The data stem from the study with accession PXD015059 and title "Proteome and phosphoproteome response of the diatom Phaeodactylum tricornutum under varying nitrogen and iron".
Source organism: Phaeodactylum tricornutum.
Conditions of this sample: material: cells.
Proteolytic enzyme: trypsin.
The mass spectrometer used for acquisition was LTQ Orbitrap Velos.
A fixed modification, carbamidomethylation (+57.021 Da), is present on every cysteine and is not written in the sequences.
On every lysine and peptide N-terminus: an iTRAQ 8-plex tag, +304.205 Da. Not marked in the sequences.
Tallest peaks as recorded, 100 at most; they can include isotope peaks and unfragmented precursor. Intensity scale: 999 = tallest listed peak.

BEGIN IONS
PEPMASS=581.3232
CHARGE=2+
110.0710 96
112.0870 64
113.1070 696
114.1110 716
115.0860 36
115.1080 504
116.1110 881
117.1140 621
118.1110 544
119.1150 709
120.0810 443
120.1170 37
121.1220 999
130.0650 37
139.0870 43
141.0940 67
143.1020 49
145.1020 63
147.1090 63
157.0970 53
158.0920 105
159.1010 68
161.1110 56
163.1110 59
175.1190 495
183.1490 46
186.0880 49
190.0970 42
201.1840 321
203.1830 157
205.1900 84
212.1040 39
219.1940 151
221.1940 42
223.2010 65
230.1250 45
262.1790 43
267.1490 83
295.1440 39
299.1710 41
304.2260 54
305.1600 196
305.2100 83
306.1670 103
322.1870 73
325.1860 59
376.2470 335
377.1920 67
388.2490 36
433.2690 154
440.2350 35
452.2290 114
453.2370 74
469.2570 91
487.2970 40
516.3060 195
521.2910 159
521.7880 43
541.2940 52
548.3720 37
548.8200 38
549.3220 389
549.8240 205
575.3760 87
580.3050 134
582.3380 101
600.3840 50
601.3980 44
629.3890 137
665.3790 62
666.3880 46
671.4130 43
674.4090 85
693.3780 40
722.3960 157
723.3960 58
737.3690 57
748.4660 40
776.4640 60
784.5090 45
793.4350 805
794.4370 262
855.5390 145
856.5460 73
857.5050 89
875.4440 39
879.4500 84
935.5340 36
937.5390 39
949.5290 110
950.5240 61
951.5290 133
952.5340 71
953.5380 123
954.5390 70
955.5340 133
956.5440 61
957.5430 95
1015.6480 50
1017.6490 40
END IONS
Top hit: AGM[Oxidation]IFFR 95%
Molecular formula: C47[13C]7H84N13[15N]O12S
Calculated mass: 1160.6319 Da
Share of listed intensity explained: 58%
Protein match: Serine hydroxymethyltransferase (PTTT1_LOCUS44092, A0A8J9TKJ8)
Residues: 252-258
Organism: Phaeodactylum tricornutum
Ion assignments: 121.12 [reporter ion]; 116.11 [reporter ion]; 114.11 [reporter ion]; 119.12 [reporter ion]; 113.11 [reporter ion]; 117.11 [reporter ion]; 118.11 [reporter ion]; 115.11 [reporter ion]; 175.12 [y1]; 549.32 [prec-CH4SO(2+)]; 376.25 [b1]; 549.82 [prec-CH4SO(2+) iso1]; 305.16 [y2-NH3]; 516.31 [b3-CH4SO]; 722.40 [y6-CH4SO]; 433.27 [b2]; 629.39 [b4-CH4SO]; 452.23 [y3-NH3]; 158.09 [y1-NH3]; 469.26 [y3]; 305.21 [whole tag]; 322.19 [y2]; 112.09 [R-NH3 immonium]; 665.38 [y5-CH4SO]; 776.46 [b5-CH4SO]; 723.40 [y6-CH4SO iso1]; 666.39 [y5-CH4SO iso1]; 693.38 [b4]; 120.12 [reporter ion]